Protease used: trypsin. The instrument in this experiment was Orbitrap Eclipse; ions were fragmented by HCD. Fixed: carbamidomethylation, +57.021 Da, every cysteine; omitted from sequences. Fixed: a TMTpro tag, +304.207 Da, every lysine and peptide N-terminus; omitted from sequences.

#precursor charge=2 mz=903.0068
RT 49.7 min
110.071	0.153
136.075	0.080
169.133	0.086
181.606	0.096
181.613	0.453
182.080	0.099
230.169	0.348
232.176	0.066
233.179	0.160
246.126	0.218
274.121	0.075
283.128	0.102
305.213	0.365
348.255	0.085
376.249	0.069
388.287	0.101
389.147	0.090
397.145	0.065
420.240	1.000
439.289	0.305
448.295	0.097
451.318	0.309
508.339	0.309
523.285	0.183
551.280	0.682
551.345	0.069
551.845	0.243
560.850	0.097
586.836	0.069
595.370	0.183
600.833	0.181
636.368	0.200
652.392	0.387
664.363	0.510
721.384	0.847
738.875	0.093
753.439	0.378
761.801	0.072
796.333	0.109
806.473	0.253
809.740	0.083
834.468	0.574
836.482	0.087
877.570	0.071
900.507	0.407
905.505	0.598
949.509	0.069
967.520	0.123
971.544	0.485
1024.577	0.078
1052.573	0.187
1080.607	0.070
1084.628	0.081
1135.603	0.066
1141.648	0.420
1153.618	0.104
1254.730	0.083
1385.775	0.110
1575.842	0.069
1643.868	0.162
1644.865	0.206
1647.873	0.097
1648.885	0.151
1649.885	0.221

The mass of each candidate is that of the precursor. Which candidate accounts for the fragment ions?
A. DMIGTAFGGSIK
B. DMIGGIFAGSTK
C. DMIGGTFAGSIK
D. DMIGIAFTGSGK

D

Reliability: 99%
Explained peaks: cleaved tag (305.21), b1 (420.24), y1 (451.32), y2 (508.34), a2 (523.29), b2 (551.28), y3 (595.37), a3 (636.37), y4 (652.39), b3 (664.36), b4 (721.38), y5 (753.44), a5 (806.47), b5 (834.47), y6 (900.51), b6 (905.51), y7 (971.54), a7 (1024.58), b7 (1052.57), y8 (1084.63), b8-H2O (1135.60), y9 (1141.65), b8 (1153.62), y10 (1254.73), y11 (1385.78)